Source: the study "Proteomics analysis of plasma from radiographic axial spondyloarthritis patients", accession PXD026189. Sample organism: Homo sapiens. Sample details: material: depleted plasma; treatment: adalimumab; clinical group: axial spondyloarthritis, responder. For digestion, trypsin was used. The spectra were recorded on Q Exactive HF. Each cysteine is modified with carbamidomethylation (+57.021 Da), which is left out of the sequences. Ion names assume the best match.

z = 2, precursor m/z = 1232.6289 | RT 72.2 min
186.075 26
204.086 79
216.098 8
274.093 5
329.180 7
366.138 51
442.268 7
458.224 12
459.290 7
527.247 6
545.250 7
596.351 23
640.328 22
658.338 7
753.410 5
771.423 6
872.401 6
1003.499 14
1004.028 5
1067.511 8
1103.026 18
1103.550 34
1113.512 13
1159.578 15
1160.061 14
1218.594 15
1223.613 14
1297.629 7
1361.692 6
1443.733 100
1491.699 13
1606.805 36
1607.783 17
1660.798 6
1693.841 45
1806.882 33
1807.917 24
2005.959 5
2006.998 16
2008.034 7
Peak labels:
459.290,y4
596.351,y5
1103.550,y9
1218.594,y10
1443.733,y12
1606.805,y13
1693.841,y14
2006.998,y17
1004.028,y17²⁺
216.098,b2
329.180,b3
458.224,b4
545.250,b5
658.338,b6
771.423,b7
1361.692,b12
2005.959,b17
1003.499,b17²⁺
1067.511,b18²⁺
1103.026,b19²⁺
1159.578,b20²⁺
442.268,y4-NH3
527.247,b5-H2O
640.328,b6-H2O
753.410,b7-H2O
1223.613,parent-H2O²⁺
Best candidate: TNLESILSYPKDFTCVHQALK
Match confidence: 99%
Modifications: only the fixed ones; Intensity explained: 60%; Cleavages seen: 15 of 20; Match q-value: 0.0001; Protein's organism: Homo sapiens